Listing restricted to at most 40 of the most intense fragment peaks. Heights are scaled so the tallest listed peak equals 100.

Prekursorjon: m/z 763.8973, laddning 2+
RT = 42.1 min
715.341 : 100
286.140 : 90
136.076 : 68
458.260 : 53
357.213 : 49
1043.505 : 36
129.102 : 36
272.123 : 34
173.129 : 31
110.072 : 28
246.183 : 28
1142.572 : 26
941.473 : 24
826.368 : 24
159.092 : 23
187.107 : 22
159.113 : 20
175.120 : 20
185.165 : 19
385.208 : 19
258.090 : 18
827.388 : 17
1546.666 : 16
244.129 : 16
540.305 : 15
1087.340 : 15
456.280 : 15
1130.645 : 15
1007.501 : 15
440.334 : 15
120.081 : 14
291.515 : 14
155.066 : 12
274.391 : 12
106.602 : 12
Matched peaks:
y2	246.183
y4	458.260
y6	715.341
y9	1043.505
y10	1142.572
b3	286.140
b4	385.208
y1-H2O	129.102
y7-NH3	826.368
a4	357.213
internal GDV	272.123
Match: LGDVVSIQPC[Carbamidomethyl]PDVK (90%)
Modified residues: carbamidomethylation on C10
Formula: C66H111N17O22S
Error: -0.6 ppm
Bonds covered: 6 of 13
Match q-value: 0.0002
Protein's organism: Elysia crispata
Precursor neutral mass: 1525.780 Da
Stretches of unproven order: L1-D3, S6-Q8, P9-C10, P11-D12, V13-K14

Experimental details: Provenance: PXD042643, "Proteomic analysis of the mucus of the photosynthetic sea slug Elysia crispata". The sample derives from Elysia crispata. The sample: material: mucus; time: adult. Enzymatic digestion was performed using trypsin. Which instrument and fragmentation? Q Exactive and HCD.